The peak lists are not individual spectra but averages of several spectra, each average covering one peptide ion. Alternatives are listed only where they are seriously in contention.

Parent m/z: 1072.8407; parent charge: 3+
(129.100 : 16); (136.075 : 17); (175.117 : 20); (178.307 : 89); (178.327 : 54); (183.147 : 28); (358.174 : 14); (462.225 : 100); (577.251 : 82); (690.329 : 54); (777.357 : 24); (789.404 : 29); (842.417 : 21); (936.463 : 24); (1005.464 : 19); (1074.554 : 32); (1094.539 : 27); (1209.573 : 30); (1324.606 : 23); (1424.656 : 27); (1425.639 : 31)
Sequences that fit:
  DIKEQEVYMGEIPLM[Oxidation]TDNGTFVIN[Deamidated]GTER [0.45]
  DIKEQEVYM[Oxidation]GEIPLMTDNGTFVIN[Deamidated]GTER [0.45]
Source protein: DNA-directed RNA polymerase subunit beta (rpoB, P0A8V2)
Peak assignments for the leading candidate: 462.225 -> y4+ | 577.251 -> y5+ | 690.329 -> y6+ | 1425.639 -> y13+ 13C | 789.404 -> y7+ | 1424.656 -> y13+ | 1094.539 -> y10+ | 936.463 -> y8+ | 842.417 -> b7+ | 175.117 -> y1+ | 1005.464 -> b8+ | 136.075 -> immonium Y | 358.174 -> int. PLM[Oxidation]

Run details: The sample is from Escherichia coli. Fragmentation | HCD.